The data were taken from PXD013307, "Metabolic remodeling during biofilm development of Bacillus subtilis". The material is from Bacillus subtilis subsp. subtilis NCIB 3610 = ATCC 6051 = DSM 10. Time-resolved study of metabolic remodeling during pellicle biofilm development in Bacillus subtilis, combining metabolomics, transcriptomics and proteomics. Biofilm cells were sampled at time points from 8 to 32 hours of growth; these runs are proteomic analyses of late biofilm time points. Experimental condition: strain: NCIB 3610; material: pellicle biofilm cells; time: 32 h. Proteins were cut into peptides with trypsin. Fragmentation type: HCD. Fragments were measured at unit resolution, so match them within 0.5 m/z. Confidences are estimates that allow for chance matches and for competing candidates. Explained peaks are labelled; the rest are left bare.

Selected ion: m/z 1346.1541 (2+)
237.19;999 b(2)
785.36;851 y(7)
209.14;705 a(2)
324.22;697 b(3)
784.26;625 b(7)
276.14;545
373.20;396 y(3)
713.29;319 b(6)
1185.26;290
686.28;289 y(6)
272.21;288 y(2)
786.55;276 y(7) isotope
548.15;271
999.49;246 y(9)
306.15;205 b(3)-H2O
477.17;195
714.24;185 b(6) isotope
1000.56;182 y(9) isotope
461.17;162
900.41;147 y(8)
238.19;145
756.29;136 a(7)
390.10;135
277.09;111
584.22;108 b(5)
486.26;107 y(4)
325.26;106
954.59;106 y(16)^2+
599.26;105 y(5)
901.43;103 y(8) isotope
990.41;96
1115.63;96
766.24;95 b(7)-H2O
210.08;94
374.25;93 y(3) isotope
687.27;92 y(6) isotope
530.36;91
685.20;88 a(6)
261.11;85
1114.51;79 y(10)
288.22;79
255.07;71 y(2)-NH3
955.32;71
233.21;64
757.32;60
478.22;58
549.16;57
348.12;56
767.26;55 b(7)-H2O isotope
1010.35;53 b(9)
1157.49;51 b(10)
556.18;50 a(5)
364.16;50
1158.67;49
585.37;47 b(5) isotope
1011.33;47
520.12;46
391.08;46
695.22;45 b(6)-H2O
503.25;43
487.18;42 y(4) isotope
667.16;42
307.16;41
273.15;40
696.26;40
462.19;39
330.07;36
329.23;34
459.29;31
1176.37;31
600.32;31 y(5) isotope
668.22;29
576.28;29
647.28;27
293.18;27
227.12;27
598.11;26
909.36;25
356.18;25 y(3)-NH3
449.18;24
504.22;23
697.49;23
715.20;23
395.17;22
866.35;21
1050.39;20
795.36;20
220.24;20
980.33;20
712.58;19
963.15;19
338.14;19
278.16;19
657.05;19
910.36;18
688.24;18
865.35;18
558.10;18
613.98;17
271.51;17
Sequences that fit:
- HVSPYEAPEFEYQDVDVSLITPR - near certain, 99%
Molecular formula: C122H179N29O40 | Calculated mass: 2690.2864 Da | Intensity explained: 66% | Bonds covered: 16 of 22 | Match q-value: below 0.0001 | From protein: Succinate dehydrogenase flavoprotein subunit (sdhA, P08065) | Protein positions: 553-575 | Precursor neutral mass: 2690.294 Da | Order taken from the database: H1-V2, P4-Y5, P8-E9, E11-Q13, P22-R23